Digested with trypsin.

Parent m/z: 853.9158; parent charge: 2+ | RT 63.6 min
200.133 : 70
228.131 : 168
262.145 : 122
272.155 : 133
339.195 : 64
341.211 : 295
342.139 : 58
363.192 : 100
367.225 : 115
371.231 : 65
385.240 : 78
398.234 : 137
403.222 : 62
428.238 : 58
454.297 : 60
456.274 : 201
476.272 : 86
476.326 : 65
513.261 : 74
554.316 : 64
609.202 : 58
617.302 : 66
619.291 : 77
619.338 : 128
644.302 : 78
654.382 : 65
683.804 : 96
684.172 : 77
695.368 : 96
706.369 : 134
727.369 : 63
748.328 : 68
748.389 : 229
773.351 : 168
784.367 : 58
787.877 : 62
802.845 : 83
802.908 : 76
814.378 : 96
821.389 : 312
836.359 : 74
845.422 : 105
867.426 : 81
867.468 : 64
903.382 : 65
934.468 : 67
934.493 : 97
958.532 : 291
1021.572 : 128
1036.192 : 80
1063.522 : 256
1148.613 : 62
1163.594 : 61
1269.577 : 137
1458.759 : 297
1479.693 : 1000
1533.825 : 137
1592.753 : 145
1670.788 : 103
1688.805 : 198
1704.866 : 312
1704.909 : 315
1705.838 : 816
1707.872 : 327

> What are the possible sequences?
NIIGDMELDETLTSR
ID confidence: near certain, 99%

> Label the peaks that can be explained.
a(2) (200.13), b(2) (228.13), y(2) (262.15), b(3) (341.21), y(3) (363.19), b(4) (398.23), y(4) (476.27), b(5) (513.26), b(6) (644.30), y(12)^2+ (683.80), y(6) (706.37), b(7) (773.35), y(14)-H2O^2+ (787.88), y(7) (821.39), y(8) (934.49), y(9) (1063.52), y(13) (1479.69), y(14) (1592.75)